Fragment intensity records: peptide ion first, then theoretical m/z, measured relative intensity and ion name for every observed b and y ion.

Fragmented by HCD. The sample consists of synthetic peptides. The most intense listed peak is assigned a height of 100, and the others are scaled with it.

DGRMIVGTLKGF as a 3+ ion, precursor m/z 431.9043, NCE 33
165.082 2 b3++
166.086 58 y1+
173.056 1 b2+
223.108 3 y2+
230.602 2 b4++
283.171 3 y5++
287.144 2 b5++
329.157 52 b3+
351.203 48 y3+
460.197 58 b4+
464.287 19 y4+
536.303 3 b10++
561.329 3 y10++
565.334 7 y5+
573.281 100 b5+
622.356 31 y6+
672.350 8 b6+
721.424 4 y7+
729.371 5 b7+

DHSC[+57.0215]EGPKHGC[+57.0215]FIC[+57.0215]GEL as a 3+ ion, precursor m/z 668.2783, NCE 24
132.102 58 y1+
253.093 45 b2+
261.145 8 y2+
318.166 10 y3+
340.125 6 b3+
478.197 30 y4+
553.228 10 b10++
629.198 11 b5+
633.243 6 b11++
706.777 26 b12++
763.319 92 b13++
843.335 44 b14++
871.845 38 b15++
875.871 19 y15++
936.367 100 b16++

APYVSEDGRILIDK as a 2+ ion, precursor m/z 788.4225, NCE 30
147.113 25 y1+
169.097 43 b2+
262.140 49 y2+
332.160 60 b3+
375.224 18 y3+
431.229 27 b4+
488.308 11 y4+
518.261 2 b5+
544.772 9 b10++
573.312 8 y10++
601.314 8 b11++
622.846 15 y11++
647.304 3 b6+
657.856 2 b12++
704.378 32 y12++
715.370 14 b13++
752.904 93 y13++
762.330 11 b7+
814.515 32 y7+
929.541 20 y8+
975.453 6 b9+
1058.584 19 y9+
1088.537 9 b10+
1145.616 100 y10+
1201.621 24 b11+
1244.684 43 y11+
1314.705 25 b12+
1407.748 30 y12+
1429.732 14 b13+

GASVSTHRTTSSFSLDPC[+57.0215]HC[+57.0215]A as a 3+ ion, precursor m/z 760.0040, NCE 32
129.066 9 b2+
216.098 24 b3+
250.086 14 y2+
315.166 4 b4+
322.618 6 y5++
387.145 31 y3+
398.707 2 b8++
499.754 5 b10++
503.246 2 b6+
543.270 4 b11++
547.175 5 y4+
586.786 10 b12++
640.305 5 b7+
644.228 100 y5+
660.321 5 b13++
703.837 15 b14++
760.379 50 b15++
817.892 42 b16++
819.854 2 y14++
866.418 2 b17++
872.339 8 y7+
888.383 7 y15++
938.907 7 y16++
946.434 6 b18++
959.371 14 y8+
982.423 30 y17++
1031.957 6 y18++
1075.473 7 y19++
1106.439 5 y9+
1319.634 2 b13+

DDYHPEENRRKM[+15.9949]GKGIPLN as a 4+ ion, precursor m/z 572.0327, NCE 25
133.061 65 y1+
231.061 12 b2+
246.145 4 y2+
343.198 16 y3+
467.270 29 y12+++
531.183 26 b4+
585.649 83 y15+++
631.336 39 y16+++
648.311 48 b16+++
680.662 19 b17+++
685.690 29 y17+++
718.357 100 b18+++
886.321 9 b7+
971.963 6 b16++

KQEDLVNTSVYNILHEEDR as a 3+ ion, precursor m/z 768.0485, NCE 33
175.119 65 y1+
257.161 13 b2+
290.146 34 y2+
343.149 44 y5++
357.195 4 b6++
386.203 10 b3+
399.691 18 y6++
414.217 6 b7++
419.188 24 y3+
456.233 13 y7++
464.740 10 b8++
501.230 15 b4+
508.256 2 b9++
513.254 10 y8++
548.231 48 y4+
557.791 1 b10++
594.786 18 y9++
614.314 23 b5+
639.322 3 b11++
644.320 4 y10++
685.290 100 y5+
687.836 8 y11++
713.383 31 b6+
738.360 9 y12++
752.886 3 b13++
795.381 10 y13++
798.374 79 y6+
827.426 12 b7+
844.916 6 y14++
901.458 2 y15++
911.458 24 y7+
928.473 4 b8+
958.971 2 y16++
1015.505 13 b9+
1023.492 5 y17++
1025.501 32 y8+
1087.522 1 y18++
1114.574 14 b10+
1188.564 33 y9+
1277.637 1 b11+
1287.633 4 y10+
1374.665 1 y11+

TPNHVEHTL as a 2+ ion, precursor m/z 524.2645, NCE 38
132.102 29 y1+
199.108 43 b2+
233.150 100 y2+
313.151 8 b3+
370.208 35 y3+
408.193 86 b7++
425.214 14 y7++
450.210 46 b4+
458.717 23 b8++
473.741 22 y8++
499.251 20 y4+
549.278 42 b5+
598.320 24 y5+
678.321 78 b6+
735.378 44 y6+
815.379 21 b7+
849.421 19 y7+

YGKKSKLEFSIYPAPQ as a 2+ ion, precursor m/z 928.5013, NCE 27
147.076 8 y1+
244.129 100 y2+
315.166 5 y3+
412.219 37 y4+
477.282 2 b4+
575.282 13 y5+
641.364 4 b11++
722.895 12 b12++
771.422 9 b13++
805.493 3 b7+
806.940 27 b14++
855.467 7 b15++
934.536 4 b8+
1081.604 4 b9+
1168.636 2 b10+
1281.720 16 b11+
1444.783 50 b12+
1612.873 29 b14+